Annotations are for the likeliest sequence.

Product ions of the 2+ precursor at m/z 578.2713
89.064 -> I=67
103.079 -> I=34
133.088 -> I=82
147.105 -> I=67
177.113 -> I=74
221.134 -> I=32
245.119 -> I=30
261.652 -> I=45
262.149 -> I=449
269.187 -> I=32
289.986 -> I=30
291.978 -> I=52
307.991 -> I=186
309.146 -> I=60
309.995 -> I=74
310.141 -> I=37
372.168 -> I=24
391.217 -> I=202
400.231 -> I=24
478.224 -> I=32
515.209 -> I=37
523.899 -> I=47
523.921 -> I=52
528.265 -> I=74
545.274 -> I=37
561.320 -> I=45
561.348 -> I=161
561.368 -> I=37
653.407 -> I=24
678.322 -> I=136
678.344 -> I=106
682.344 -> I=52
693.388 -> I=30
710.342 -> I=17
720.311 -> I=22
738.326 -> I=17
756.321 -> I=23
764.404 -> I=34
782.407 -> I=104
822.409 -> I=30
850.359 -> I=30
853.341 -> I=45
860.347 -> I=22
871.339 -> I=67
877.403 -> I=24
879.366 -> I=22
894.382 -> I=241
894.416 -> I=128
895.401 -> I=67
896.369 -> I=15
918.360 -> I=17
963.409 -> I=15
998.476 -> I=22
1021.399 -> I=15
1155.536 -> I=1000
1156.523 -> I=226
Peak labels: y2 at 262.149; b3 at 400.231; y4 at 478.224; b4-18 at 545.274; b5 at 678.322; y6 at 756.321; y7-18 at 853.341; y7 at 871.339; b7 at 894.382; b8-18 at 963.409; parent at 1155.536
Candidate: KRDYDTDSR (95%)
PTMs: none; Chemical formula: C46H74N16O19; Precursor error: -3.1 ppm; Matched intensity: 44%; Backbone bonds with an ion: 4 of 8; Order not fixed by the main ion series: K1-R2, Y4-D5, T6-D7, S8-R9

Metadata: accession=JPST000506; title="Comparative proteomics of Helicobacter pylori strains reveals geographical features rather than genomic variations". Sample details: organism: Helicobacter pylori. Digestion of the proteins employed trypsin.